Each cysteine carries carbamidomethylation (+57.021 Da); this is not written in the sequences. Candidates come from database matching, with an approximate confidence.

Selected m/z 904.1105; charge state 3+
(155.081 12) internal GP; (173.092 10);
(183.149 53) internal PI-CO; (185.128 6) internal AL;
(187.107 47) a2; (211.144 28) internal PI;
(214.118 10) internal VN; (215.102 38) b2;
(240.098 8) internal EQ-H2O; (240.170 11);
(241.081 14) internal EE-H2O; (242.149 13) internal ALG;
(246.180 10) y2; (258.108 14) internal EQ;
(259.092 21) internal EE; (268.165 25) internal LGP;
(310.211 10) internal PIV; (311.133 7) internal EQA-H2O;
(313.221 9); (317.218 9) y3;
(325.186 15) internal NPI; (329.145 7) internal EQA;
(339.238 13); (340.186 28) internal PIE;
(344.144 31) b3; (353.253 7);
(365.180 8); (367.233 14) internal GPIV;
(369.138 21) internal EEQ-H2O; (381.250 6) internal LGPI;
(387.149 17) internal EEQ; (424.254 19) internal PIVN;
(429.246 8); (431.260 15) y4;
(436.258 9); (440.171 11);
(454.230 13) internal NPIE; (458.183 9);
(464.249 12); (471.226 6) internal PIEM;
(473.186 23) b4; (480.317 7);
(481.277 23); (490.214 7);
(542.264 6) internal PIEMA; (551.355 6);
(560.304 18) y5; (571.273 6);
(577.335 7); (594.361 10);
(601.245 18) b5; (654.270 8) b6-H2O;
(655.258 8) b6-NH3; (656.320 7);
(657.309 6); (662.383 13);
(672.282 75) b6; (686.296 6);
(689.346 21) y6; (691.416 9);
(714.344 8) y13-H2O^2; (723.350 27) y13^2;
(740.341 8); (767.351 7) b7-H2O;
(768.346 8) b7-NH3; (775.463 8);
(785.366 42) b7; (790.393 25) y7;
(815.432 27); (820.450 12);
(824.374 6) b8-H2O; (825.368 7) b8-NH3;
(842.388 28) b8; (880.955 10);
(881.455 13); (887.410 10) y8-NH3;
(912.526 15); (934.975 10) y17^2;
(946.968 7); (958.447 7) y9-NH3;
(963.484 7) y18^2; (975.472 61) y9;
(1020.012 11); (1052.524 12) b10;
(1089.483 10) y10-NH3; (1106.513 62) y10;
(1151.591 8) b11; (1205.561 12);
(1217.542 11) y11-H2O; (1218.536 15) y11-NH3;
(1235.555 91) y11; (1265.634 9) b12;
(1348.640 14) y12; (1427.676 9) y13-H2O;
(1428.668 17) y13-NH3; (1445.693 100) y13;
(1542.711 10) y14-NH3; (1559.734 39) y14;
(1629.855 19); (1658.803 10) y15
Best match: DVEEQALGPIVNPIEMANTEENAVK
Confidence: very strong, 99%
Calculated mass: 2709.3167 Da
Cleavages seen: 20 of 24
Order not shown by the fragments: D1-V2, P9-I10, A17-N18, V24-K25

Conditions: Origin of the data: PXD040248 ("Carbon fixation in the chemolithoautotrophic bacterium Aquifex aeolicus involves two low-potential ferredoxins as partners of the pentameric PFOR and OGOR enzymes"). The sample derives from Aquifex aeolicus. Sample details: strain: VF5; material: cells; medium: SME mineral medium with thiosulfate under H2/CO2; time: late exponential phase; extract: total protein extract (5% SDS), S-Trap digestion. The digestion used trypsin. Peptides were fragmented with HCD and the spectra were recorded on Q Exactive.